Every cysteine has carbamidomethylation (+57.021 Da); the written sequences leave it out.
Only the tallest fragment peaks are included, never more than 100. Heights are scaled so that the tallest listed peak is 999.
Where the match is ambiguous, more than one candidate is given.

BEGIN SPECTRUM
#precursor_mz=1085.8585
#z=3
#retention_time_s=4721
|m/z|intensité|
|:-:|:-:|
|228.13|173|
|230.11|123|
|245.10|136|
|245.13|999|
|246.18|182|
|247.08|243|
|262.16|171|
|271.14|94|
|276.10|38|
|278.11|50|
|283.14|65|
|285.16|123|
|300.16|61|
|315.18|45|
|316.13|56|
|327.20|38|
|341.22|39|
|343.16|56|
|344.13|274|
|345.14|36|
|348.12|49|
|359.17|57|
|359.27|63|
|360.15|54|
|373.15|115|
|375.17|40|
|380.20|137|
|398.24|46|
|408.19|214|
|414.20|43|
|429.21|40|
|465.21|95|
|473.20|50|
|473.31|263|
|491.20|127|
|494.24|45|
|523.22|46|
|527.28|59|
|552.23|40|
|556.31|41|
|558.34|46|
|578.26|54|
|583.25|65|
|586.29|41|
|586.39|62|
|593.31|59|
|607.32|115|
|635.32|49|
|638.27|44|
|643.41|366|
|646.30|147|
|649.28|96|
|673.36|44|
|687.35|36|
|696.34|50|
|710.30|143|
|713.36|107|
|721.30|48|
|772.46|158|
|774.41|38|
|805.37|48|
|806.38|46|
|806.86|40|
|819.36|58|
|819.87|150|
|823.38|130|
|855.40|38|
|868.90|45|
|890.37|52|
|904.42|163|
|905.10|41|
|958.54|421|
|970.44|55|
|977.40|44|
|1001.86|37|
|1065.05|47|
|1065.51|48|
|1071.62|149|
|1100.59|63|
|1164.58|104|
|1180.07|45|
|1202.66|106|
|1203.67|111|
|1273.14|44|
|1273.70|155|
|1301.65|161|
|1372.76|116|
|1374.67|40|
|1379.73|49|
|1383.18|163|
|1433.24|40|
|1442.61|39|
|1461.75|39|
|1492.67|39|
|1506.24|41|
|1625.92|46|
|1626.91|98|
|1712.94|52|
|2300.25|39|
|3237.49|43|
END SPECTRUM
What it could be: {"DMPFYGGLCSFMHSGPVVAMIWEGLNIVK": "secure, 99%"}
Theoretical neutral mass: 3254.5425 Da; Matched intensity: 46%; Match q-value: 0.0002; Measured neutral mass: 3254.554 Da
Peak identities: int(GGL) at 228.13; y2 at 246.18; b2 at 247.08; int(YGG) at 278.11; int(GLN) at 285.16; int(EGL) at 300.16; a3 at 316.13; int(NIV) at 327.20; int(LNI) at 341.22; b3 at 344.13; y3 at 359.27; int(WEG) at 373.15; int(GLNI) at 398.24; int(PFY) at 408.19; int(EGLN) at 414.20; int(IWE) at 429.21; int(PFYG) at 465.21; y4 at 473.31; b4 at 491.20; y5 at 586.39; int(PFYGGL) at 635.32; y6 at 643.41; y7 at 772.46; y8 at 958.54; y9 at 1071.62; y10 at 1202.66; y10 13C at 1203.67; y23++ at 1273.14; y11 at 1273.70; y24++ at 1301.65; y12 at 1372.76; y25-NH3++ at 1374.67; y25++ at 1383.18; y15 at 1625.92; y16 at 1712.94

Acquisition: Digestion protease: trypsin. Spectra were acquired by HCD fragmentation; the instrument was Q Exactive.